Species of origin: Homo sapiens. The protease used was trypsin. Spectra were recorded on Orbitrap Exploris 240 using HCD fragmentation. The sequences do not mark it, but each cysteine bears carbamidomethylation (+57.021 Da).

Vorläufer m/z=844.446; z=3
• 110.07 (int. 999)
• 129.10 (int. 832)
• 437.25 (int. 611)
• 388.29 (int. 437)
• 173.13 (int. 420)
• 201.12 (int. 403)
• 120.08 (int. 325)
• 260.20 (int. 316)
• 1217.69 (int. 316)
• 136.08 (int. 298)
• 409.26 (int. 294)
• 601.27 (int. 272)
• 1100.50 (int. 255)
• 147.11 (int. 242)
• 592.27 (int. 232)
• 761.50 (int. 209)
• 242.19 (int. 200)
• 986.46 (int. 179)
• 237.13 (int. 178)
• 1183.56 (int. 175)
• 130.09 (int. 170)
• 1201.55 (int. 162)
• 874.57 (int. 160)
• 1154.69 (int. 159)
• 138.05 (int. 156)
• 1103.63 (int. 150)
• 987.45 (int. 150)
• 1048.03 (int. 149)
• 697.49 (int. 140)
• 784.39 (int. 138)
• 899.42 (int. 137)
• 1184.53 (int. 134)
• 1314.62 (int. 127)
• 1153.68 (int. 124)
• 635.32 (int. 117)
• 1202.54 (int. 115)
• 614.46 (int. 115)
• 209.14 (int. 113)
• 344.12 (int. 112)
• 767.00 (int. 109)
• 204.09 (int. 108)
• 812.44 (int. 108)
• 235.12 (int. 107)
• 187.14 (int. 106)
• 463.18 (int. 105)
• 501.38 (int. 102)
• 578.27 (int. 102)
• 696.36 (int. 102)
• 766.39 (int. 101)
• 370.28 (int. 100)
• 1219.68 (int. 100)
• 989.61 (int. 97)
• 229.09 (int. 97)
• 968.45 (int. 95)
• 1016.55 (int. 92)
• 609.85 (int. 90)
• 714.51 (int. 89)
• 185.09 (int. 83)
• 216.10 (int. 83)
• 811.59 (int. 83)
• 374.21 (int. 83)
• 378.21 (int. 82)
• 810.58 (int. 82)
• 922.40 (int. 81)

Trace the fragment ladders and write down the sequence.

A neutral mass of 2530.316 Da follows from the precursor at m/z 844.446 with charge 3+.

y-ion ladder, read starting at the C-terminus, from H2O plus a proton (19.018):
y1 147.11: +128.09 = K
y2 260.20: +113.09 = L/I
y3 388.29: +128.09 = K
y4 501.38: +113.09 = L/I
y5 614.46: +113.08 = L/I
y6 761.50: +147.04 = M(+15.99)
y7 874.57: +113.07 = L/I
y8 989.61: +115.04 = D
y10 1217.69: +228.08 = possibly M + P, or N + N
Going from the last y ion to the whole peptide (MH+): 1313.63 = an unassigned stretch

Series: b; read from: N-terminus; start: a proton (1.007):
b2 201.12: +200.11 = possibly L/I + S, or T + V
b4 437.25: +236.13 = possibly H + V
b? 784.39: +347.14 = an unassigned stretch
b? 899.42: +115.03 = a gap consistent with D
b? 986.46: +87.04 = S
b? 1100.50: +114.04 = N
b? 1201.55: +101.05 = T
b? 1314.62: +113.07 = L/I

Together the steps give <200.11><236.13><347.14><115.03>SNTL<228.08>DLM[Oxidation]LLKLK, with each open stretch written as its mass. Leu and Ile weigh the same, so both are written L.

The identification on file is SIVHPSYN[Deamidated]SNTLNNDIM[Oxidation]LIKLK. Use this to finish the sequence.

SI accounts for the 200.11 gap (calc. 200.116).
VH accounts for the 236.13 gap (calc. 236.127).
PSY accounts for the 347.14 gap (calc. 347.148).
N[Deamidated] accounts for the 115.03 gap (calc. 115.027).
NN accounts for the 228.08 gap (calc. 228.086).
Total: 2530.310 Da calculated, 2530.316 Da from the precursor.

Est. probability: 98%
Fragment ions: {"147.11": "y1", "260.20": "y2", "388.29": "y3", "501.38": "y4", "614.46": "y5", "761.50": "y6", "874.57": "y7", "989.61": "y8", "1103.63": "y9", "1217.69": "y10", "1048.03": "y18 2+", "201.12": "b2", "437.25": "b4", "784.39": "b7", "899.42": "b8", "986.46": "b9", "1100.50": "b10", "1201.55": "b11", "601.27": "b11 2+", "1314.62": "b12", "129.10": "y1-H2O", "130.09": "y1-NH3", "242.19": "y2-H2O", "370.28": "y3-H2O", "697.49": "y6-CH4SO", "810.58": "y7-CH4SO", "766.39": "b7-H2O", "968.45": "b9-H2O", "1183.56": "b11-H2O", "1184.53": "b11-NH3", "592.27": "b11-H2O 2+", "173.13": "a2", "409.26": "a4", "185.09": "internal PS", "209.14": "internal VH-CO", "216.10": "internal NT", "229.09": "internal NN", "235.12": "internal HP", "237.13": "internal VH", "344.12": "internal NND", "374.21": "internal IM[Oxidation]L", "463.18": "internal PSYN[Deamidated]", "110.07": "imm(H)", "136.08": "imm(Y)", "811.59": "y7-CH4SO isotope"}